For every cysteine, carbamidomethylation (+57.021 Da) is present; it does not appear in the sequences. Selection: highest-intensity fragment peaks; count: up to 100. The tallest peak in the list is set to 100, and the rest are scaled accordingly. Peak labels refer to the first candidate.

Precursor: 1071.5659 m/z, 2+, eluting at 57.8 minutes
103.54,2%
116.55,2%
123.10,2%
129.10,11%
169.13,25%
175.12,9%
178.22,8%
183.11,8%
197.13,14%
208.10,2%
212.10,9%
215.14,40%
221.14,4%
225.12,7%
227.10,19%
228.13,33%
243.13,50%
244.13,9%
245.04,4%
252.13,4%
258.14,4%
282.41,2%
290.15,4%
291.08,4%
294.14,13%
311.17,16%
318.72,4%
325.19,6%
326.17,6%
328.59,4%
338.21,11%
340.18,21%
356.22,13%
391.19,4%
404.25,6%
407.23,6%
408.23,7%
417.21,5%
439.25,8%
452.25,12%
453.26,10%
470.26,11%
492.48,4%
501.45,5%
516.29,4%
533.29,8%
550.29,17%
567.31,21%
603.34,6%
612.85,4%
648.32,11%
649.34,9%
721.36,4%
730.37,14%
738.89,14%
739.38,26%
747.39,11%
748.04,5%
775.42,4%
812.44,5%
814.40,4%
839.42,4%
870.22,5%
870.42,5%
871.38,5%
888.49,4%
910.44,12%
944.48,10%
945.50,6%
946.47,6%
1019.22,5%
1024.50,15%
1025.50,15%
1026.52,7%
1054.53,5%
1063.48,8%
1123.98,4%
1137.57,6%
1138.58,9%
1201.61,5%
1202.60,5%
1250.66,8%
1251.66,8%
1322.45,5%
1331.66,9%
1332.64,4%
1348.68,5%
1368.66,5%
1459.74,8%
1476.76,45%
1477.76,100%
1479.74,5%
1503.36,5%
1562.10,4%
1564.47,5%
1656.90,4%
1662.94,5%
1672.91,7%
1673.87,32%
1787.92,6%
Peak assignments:
129.10 → y1-H2O
215.14 → a2
225.12 → b2-H2O
243.13 → b2
258.14 → y2-H2O
311.17 → internal-NPV
325.19 → internal-LNP
326.17 → internal-VPE
338.21 → b3-H2O
340.18 → internal-PEI
356.22 → b3
404.25 → y3
452.25 → b4-H2O
470.26 → b4
533.29 → y4
550.29 → b5-NH3
567.31 → b5
648.32 → y5
730.37 → internal-PEIINY
738.89 → y12++
747.39 → y6
910.44 → y7
1024.50 → y8
1025.50 → y8 isotope
1137.57 → y9
1250.66 → y10
1251.66 → y10 isotope
1459.74 → y12-NH3
1476.76 → y12
Putative IDs:
  ELLNPVPEIINYVDEKEK (prob. 0.99)
Chemical formula: C97H156N22O32
Theoretical neutral mass: 2141.1256 Da
Residues whose order the peaks leave open: E1-L2, P7-E8, K16-K18

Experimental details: Sample conditions: run type: standard. The fragmentation method was HCD. These are synthetic peptides, not a digest.